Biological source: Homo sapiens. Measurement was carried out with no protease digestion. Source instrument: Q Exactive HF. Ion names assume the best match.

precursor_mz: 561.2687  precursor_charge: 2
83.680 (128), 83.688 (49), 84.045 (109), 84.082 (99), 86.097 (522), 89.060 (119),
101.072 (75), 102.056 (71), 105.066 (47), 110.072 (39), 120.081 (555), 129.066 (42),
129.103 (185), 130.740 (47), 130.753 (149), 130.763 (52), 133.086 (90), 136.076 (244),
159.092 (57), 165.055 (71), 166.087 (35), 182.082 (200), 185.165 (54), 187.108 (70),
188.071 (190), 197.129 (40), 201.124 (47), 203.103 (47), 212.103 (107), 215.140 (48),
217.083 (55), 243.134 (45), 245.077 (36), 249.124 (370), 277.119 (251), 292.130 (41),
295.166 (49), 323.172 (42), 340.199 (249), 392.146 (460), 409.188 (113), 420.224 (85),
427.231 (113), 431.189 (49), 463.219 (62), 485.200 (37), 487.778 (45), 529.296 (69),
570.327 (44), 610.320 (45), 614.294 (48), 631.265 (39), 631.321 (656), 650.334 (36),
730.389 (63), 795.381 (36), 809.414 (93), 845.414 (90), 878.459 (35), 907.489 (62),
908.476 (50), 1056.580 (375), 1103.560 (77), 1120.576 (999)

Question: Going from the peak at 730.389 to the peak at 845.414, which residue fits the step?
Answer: That is a gap of 115.025, so it matches aspartate (D) (residue mass 115.027).

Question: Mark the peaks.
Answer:
m/z 84.05: immonium E-H2O
m/z 84.08: immonium K-NH3
m/z 102.06: immonium E
m/z 120.08: immonium F
m/z 159.09: immonium W
m/z 249.12: a(2)
m/z 277.12: b(2)
m/z 292.13: y(2)
m/z 340.20: int. PNK
m/z 392.15: b(3)
m/z 420.22: y(3)
m/z 427.23: int. PNKS
m/z 614.29: y(5)-NH3
m/z 631.32: y(5)
m/z 730.39: y(6)
m/z 845.41: y(7)

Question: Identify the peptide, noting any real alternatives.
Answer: FEDVPNKSW, very strong

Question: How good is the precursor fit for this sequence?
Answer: The calculated m/z equals 561.2667; accordingly, the error equals +3.5 ppm.